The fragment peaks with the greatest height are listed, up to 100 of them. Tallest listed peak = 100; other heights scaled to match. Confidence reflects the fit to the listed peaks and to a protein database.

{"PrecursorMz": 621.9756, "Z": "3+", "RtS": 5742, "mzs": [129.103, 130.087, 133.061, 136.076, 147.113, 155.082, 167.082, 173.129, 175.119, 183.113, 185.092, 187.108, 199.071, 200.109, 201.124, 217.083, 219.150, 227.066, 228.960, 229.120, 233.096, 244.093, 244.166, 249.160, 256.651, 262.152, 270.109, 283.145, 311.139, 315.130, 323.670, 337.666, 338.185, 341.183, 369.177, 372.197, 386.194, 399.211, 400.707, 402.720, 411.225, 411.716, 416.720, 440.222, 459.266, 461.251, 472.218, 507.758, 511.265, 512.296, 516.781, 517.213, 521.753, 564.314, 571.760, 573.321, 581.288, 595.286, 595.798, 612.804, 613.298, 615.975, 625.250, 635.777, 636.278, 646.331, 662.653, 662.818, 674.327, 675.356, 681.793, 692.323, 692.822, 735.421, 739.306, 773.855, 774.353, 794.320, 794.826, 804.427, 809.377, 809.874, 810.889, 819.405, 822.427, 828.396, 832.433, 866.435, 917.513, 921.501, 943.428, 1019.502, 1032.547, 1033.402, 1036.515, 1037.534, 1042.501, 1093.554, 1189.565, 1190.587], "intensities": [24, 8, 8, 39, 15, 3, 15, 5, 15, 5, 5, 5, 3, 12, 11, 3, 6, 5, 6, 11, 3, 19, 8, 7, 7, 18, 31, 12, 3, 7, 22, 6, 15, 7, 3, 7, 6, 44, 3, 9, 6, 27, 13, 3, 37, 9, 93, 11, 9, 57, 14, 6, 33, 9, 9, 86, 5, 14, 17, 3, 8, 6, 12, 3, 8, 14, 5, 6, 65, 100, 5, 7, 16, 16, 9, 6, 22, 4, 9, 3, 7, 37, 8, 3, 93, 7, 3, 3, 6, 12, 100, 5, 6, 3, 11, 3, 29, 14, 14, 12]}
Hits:
  PGREAYPGDVFYLHSR (99%)
Modifications: none; Formula: C85H122N24O24; Calculated monoisotopic mass: 1862.9064 Da; Precursor mass error: -0.8 ppm; Backbone bonds with an ion: 13 of 15; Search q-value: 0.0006; Measured neutral mass: 1862.905 Da
Ions assigned: 136.08 Imm-Y; 155.08 b2; 175.12 y1; 200.11 y3++; 256.65 y4++; 262.15 y2; 270.11 int(PGD); 283.15 int(FY-CO); 311.14 int(FY); 337.67 b6++; 338.19 y5++; 369.18 int(PGDV); 386.19 b7++; 399.21 y3; 411.72 y6++; 440.22 b4; 461.25 y7++; 472.22 b9++; 511.27 b5; 512.30 y4; 521.75 b10++; 595.29 b11++; 595.80 y10++; 615.98 parent-H2O+++; 646.33 a6; 674.33 b6; 675.36 y5; 804.43 y6-H2O; 822.43 y6; 828.40 b8; 921.50 y7; 943.43 b9; 1019.50 y8-NH3; 1036.52 y8; 1042.50 b10; 1093.55 y9; 1189.57 b11; 1190.59 y10

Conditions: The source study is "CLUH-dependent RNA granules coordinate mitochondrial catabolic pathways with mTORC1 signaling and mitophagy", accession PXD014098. The sample analysed here came from Mus musculus. Sample conditions: material: primary hepatocytes; genotype: liver-specific Cluh knockout. Protease: trypsin. The instrument in this experiment was Q Exactive; ions were fragmented by HCD.